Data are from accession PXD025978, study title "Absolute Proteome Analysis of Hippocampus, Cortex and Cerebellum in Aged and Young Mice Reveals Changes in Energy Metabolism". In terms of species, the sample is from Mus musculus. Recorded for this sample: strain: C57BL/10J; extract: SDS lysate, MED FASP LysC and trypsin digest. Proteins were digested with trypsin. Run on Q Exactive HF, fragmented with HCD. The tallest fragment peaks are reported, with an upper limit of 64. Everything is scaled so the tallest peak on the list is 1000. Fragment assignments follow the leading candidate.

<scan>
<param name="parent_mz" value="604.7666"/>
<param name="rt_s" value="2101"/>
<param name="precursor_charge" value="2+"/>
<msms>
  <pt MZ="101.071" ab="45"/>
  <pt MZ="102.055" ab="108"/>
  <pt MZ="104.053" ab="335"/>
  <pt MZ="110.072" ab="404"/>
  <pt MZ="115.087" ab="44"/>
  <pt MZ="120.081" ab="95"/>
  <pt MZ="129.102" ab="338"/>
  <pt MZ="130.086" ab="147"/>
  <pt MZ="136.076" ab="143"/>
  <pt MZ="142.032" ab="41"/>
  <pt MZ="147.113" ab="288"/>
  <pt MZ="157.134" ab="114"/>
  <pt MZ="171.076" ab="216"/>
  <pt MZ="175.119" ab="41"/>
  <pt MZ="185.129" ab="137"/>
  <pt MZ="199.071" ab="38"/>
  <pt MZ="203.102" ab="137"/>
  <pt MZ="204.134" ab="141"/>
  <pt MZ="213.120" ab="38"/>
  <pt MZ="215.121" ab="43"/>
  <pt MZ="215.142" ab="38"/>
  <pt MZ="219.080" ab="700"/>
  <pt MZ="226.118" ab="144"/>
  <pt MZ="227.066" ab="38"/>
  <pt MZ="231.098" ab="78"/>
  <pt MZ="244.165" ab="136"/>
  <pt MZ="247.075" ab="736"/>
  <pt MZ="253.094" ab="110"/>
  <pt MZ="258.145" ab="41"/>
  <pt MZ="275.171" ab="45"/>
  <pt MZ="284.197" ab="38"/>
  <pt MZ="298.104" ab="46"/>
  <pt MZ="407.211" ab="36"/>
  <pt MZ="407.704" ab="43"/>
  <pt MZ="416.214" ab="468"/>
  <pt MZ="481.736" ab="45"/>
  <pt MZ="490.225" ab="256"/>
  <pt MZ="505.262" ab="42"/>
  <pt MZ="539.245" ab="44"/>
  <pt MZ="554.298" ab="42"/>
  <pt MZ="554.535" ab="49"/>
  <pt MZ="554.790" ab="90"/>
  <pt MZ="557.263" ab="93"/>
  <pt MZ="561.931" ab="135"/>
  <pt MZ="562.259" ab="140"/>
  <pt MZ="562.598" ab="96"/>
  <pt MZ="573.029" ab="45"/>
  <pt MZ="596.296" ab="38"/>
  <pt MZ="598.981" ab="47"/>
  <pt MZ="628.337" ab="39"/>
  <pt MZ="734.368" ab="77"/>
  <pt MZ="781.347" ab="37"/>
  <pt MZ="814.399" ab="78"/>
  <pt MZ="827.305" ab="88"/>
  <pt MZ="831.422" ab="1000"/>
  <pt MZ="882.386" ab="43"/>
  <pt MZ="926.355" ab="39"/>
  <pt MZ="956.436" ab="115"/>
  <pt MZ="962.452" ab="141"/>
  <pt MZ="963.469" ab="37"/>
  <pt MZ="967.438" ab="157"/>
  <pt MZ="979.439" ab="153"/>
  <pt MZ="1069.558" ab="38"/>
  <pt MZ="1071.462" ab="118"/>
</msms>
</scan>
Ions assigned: 147.11 y1+ +K | 275.17 y2+ +Q | 505.26 y4+ +TE | 734.37 y6+ +QT | 831.42 y7+ +P | 416.21 y7++ | 481.74 y8++ +M | 247.08 b2+ +DM | 129.10 y1-H2O+ | 130.09 y1-NH3+ | 258.15 y2-NH3+ | 814.40 y7-NH3+ | 407.21 y7-H2O++ | 407.70 y7-NH3++ | 219.08 a2+ | 203.10 internal TT | 226.12 internal PQ | 231.10 internal TE | 101.07 Q immonium | 102.06 E immonium | 104.05 M immonium
Proposed sequence: DMMPQTTEQK
Chance of being right: 99%
PTMs: none
Monoisotopic mass: 1207.5213 Da
Mass error: -2.2 ppm
Share of listed intensity explained: 55%
Neutral mass: 1207.519 Da
Order not fixed by the main ion series: D1-M2, Q5-T6, T7-E8